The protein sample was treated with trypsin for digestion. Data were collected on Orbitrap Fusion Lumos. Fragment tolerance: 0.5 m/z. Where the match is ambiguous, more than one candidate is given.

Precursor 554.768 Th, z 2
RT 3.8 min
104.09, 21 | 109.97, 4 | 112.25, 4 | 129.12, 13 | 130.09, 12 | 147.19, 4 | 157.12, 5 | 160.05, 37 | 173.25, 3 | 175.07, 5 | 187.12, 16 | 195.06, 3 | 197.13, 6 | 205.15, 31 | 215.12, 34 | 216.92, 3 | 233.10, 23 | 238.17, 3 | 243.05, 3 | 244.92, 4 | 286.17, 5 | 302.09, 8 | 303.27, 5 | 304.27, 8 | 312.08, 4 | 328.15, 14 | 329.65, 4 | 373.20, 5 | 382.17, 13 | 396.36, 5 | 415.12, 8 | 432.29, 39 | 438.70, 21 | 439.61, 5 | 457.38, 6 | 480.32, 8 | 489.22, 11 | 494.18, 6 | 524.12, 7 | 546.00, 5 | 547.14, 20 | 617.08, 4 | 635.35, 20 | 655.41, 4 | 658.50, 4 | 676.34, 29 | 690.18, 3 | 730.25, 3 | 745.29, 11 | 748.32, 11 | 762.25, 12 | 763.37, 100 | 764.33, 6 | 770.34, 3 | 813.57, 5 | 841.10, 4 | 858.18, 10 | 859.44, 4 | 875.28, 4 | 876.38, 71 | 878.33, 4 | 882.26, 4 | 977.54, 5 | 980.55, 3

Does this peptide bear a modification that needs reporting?
The answer is no.

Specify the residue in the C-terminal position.
Lysine, i.e. K.

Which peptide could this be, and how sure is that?
MTLSEDERK (0.99)

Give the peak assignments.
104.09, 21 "?" | 109.97, 4 "?" | 112.25, 4 "?" | 129.12, 13 "y1-H2O" | 130.09, 12 "?" | 147.19, 4 "y1" | 157.12, 5 "?" | 160.05, 37 "?" | 173.25, 3 "?" | 175.07, 5 "?" | 187.12, 16 "?" | 195.06, 3 "?" | 197.13, 6 "?" | 205.15, 31 "a2" | 215.12, 34 "b2-H2O" | 216.92, 3 "?" | 233.10, 23 "b2" | 238.17, 3 "?" | 243.05, 3 "?" | 244.92, 4 "?" | 286.17, 5 "y2-NH3" | 302.09, 8 "?" | 303.27, 5 "?" | 304.27, 8 "?" | 312.08, 4 "?" | 328.15, 14 "b3-H2O" | 329.65, 4 "?" | 373.20, 5 "?" | 382.17, 13 "y6(2+)" | 396.36, 5 "?" | 415.12, 8 "b4-H2O" | 432.29, 39 "y3" | 438.70, 21 "y7(2+)" | 439.61, 5 "?" | 457.38, 6 "?" | 480.32, 8 "?" | 489.22, 11 "y8(2+)" | 494.18, 6 "?" | 524.12, 7 "?" | 546.00, 5 "?" | 547.14, 20 "y4" | 617.08, 4 "?" | 635.35, 20 "?" | 655.41, 4 "?" | 658.50, 4 "?" | 676.34, 29 "y5" | 690.18, 3 "?" | 730.25, 3 "?" | 745.29, 11 "y6-H2O" | 748.32, 11 "?" | 762.25, 12 "?" | 763.37, 100 "y6" | 764.33, 6 "y6 13C" | 770.34, 3 "?" | 813.57, 5 "?" | 841.10, 4 "?" | 858.18, 10 "?" | 859.44, 4 "y7-NH3" | 875.28, 4 "?" | 876.38, 71 "y7" | 878.33, 4 "?" | 882.26, 4 "?" | 977.54, 5 "y8" | 980.55, 3 "?"

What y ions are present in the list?
y1, y3, y4, y5, y6, y7 and y8.

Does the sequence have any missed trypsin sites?
1 left uncut: after R8.